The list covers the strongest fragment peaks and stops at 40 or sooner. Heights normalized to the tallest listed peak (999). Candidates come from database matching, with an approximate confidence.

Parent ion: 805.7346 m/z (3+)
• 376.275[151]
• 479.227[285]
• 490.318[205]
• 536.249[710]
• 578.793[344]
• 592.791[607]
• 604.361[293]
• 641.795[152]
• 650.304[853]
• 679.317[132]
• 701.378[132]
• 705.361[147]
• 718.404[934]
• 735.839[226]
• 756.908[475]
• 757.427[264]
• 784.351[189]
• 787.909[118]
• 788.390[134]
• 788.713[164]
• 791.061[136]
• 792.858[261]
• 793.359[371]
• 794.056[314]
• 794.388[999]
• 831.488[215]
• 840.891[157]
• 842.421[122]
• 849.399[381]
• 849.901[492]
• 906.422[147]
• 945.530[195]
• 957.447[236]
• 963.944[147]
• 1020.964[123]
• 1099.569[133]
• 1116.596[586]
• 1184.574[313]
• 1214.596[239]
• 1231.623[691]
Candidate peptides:
#1 [+229.1629]-TGETSHDNIN[+0.9840]GNNINNNK[+229.1629] [99%]
Modifications: a TMT 6/10/11-plex tag on the N-terminus, deamidation on N10 and a TMT 6/10/11-plex tag on K18
Chemical formula: C92[13C]8H161N29[15N]2O38
Precursor mass error: -0.3 ppm
Matched intensity: 74%
Bond coverage: 12 of 17
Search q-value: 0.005
Protein match: mRNA-decapping enzyme subunit 1, putative (PF3D7_1032100, Q8IJ85)
Taxon: Plasmodium falciparum
Stretches of unproven order: T1-S5, G11-N12
Ion assignments: 718.404 = y4 | 650.304 = b10++ | 536.249 = b8++ | 1231.623 = y9 | 592.791 = b9++ | 1116.596 = y8 | 849.901 = b14++ isotope | 849.399 = b14++ | 793.359 = b13++ isotope | 1184.574 = b9 | 604.361 = y3 | 479.227 = b7++ | 792.858 = b13++ | 1214.596 = y9-NH3 | 957.447 = b7 | 735.839 = b12++ | 831.488 = y5 | 490.318 = y2 | 945.530 = y6 | 784.351 = b13-NH3++ | 840.891 = b14-NH3++ | 641.795 = b10-NH3++ | 376.275 = y1 | 705.361 = b5 | 906.422 = b15++ | 1099.569 = y8-NH3 | 701.378 = y4-NH3 | 842.421 = b6

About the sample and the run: The biological material was derived from Plasmodium falciparum 3D7. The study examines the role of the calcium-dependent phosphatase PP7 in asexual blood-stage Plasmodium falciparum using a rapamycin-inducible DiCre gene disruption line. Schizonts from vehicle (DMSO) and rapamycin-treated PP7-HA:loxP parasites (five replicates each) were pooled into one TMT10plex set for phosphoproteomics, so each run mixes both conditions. The sample: strain: 3D7 DiCre PP7-HA:loxP; material: schizonts (saponin-lysed parasite pellet); medium: RPMI 1640 with Albumax II in human erythrocytes; extract: SMOAC phosphopeptide enrichment, basic reversed-phase fractionation; tmt channels: vehicle (DMSO) vs rapamycin-induced PP7 disruption, 5 each; fraction: fraction 4. Proteins were digested with trypsin. These are CID spectra acquired on Orbitrap Eclipse.